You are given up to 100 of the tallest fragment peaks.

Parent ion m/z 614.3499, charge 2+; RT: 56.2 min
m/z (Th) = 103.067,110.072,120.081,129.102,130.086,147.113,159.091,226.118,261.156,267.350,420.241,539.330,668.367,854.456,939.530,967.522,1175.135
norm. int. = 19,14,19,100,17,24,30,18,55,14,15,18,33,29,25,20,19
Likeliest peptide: (+42.01)-RNLIEWLNK
Certainty: 0.65
Measured neutral mass: 1226.685 Da
Identified fragments: 147.113 y1; 261.156 y2; 539.330 b4; 668.367 b5; 854.456 b6; 967.522 b7; 129.102 y1-H2O; 130.086 y1-NH3; 159.091 Imm-W

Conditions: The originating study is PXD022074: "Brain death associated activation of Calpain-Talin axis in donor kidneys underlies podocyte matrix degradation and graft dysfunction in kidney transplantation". The sample was taken from Homo sapiens. The proteins underwent trypsin digestion. The spectra were recorded on Q Exactive HF.